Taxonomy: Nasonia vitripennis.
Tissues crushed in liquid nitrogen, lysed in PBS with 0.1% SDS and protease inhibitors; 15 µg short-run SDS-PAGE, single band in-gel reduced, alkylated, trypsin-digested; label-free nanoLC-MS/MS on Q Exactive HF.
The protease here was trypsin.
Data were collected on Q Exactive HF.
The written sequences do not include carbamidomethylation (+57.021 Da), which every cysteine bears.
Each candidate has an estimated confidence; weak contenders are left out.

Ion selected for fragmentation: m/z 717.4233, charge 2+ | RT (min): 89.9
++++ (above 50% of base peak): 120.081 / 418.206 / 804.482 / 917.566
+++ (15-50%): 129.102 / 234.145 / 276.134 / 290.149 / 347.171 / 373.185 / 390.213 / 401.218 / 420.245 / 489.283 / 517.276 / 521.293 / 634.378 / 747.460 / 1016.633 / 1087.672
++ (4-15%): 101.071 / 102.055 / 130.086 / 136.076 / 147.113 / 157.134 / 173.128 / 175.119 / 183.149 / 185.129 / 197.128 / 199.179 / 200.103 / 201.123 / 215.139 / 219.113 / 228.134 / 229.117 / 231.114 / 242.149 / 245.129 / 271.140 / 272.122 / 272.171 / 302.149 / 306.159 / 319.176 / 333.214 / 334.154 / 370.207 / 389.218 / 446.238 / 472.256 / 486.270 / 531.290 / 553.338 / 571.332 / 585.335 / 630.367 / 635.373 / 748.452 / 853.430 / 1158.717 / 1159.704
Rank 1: GAFAAVIGLLTSVSK
P(correct): 99%
Elemental formula: C66H112N16O19
Calculated mass: 1432.8290 Da
Precursor error: +2.1 ppm
Explained intensity: 73%
Bond coverage: 12 of 14
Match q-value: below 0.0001
From protein: Neurochondrin-like protein (103316962, A0A7M7M241)
Taxon: Nasonia vitripennis
Residues the ladder does not order: G1-F3
Fragment assignments: 101.071 a2, 120.081 F immonium, 129.102 y1-H2O, 130.086 y1-NH3, 147.113 y1, 197.128 int(LT-H2O), 215.139 int(LT), 219.113 int(AF), 234.145 y2, 242.149 int(AAV), 276.134 b3, 290.149 int(AFA), 319.176 a4, 333.214 y3, 347.171 b4, 389.218 int(FAAV), 390.213 a5, 418.206 b5, 420.245 y4, 489.283 a6, 517.276 b6, 521.293 y5, 630.367 b7, 634.378 y6, 747.460 y7, 804.482 y8, 917.566 y9, 1016.633 y10, 1087.672 y11, 1158.717 y12